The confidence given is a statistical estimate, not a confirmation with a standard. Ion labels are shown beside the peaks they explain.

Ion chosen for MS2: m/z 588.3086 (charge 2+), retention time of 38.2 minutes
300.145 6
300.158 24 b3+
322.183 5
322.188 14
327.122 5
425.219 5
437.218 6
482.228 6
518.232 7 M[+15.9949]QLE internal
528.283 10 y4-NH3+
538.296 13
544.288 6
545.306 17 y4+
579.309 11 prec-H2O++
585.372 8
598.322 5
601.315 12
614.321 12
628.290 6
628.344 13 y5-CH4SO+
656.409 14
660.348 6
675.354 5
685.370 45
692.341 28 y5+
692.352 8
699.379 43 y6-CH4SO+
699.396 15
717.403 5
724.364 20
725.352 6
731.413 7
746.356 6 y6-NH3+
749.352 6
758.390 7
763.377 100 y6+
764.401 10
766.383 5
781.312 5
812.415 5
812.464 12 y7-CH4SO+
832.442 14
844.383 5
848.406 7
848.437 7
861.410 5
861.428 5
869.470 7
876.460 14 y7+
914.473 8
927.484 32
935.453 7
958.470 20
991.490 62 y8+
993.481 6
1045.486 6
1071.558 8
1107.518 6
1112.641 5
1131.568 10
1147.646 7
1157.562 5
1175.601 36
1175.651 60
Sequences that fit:
#1 ALDIAM[+15.9949]QLER (0.99)
Mods: oxidation on M6 | Chemical formula: C49H86N14O17S | Theoretical neutral mass: 1174.6016 Da | Precursor mass error: +0.9 ppm | Intensity explained: 39% | Backbone bonds with an ion: 5 of 9 | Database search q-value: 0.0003 | Residues whose order the peaks leave open: A1-L2, Q7-R10

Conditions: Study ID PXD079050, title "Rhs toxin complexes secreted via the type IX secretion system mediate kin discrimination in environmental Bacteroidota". Sample organism: Chryseobacterium nematophagum. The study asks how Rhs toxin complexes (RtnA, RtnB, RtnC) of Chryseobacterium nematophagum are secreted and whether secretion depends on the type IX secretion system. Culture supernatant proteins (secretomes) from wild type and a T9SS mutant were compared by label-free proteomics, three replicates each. Sample conditions: material: culture supernatant (secreted proteins); time: overnight culture; extract: TCA precipitation. Peptides were produced with trypsin as the protease. Instrument: timsTOF HT.